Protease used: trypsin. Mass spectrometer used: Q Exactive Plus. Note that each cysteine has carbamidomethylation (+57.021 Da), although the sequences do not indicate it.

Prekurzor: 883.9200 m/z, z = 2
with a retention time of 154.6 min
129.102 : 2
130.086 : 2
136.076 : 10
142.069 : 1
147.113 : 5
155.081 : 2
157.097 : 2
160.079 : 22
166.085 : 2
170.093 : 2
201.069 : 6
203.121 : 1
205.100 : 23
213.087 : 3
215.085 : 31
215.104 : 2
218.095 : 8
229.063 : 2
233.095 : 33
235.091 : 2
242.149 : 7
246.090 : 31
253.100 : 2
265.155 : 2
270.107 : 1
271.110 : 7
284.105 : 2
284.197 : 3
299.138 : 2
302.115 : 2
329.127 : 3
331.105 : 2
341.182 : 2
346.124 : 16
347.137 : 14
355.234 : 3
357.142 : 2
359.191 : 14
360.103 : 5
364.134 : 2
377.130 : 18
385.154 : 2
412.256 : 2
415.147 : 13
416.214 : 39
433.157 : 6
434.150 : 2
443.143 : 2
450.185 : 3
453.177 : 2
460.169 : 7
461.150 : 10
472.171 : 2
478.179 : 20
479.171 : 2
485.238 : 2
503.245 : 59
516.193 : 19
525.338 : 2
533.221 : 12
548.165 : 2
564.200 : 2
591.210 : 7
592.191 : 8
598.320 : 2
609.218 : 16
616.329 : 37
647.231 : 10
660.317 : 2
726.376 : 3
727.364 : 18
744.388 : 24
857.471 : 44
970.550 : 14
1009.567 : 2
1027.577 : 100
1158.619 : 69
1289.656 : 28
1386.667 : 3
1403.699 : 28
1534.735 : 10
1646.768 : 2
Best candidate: MTMNMMGLLQLSGPDK
ID confidence: secure
Molecular formula: C73H127N19O23S4 | Calculated monoisotopic mass: 1765.8235 Da | Error: +1.1 ppm | Share of listed intensity explained: 83% | Bond coverage: 13 of 15 | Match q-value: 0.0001 | Observed mass: 1765.825 Da
Fragment matches: 129.102 (y1-H2O), 130.086 (y1-NH3), 147.113 (y1), 155.081 (int GP), 205.100 (a2), 213.087 (int PD), 215.085 (b2-H2O), 218.095 (int MN-CO), 233.095 (b2), 242.149 (int LQ), 246.090 (int MN), 270.107 (int GPD), 284.197 (int GLL), 329.127 (int TMN-H2O), 341.182 (y3-H2O), 346.124 (b3-H2O), 347.137 (int TMN), 355.234 (int LLQ), 357.142 (int SGPD), 359.191 (y3), 364.134 (b3), 377.130 (int MNM), 412.256 (int GLLQ), 416.214 (y4), 434.150 (int NMMG), 450.185 (a4), 460.169 (b4-H2O), 461.150 (b4-NH3), 478.179 (b4), 485.238 (y5-H2O), 503.245 (y5), 591.210 (b5-H2O), 592.191 (b5-NH3), 598.320 (y6-H2O), 609.218 (b5), 616.329 (y6), 726.376 (y7-H2O), 727.364 (y7-NH3), 744.388 (y7), 857.471 (y8), 970.550 (y9), 1009.567 (y10-H2O), 1027.577 (y10), 1158.619 (y11), 1289.656 (y12), 1386.667 (y13-NH3), 1403.699 (y13), 1534.735 (y14)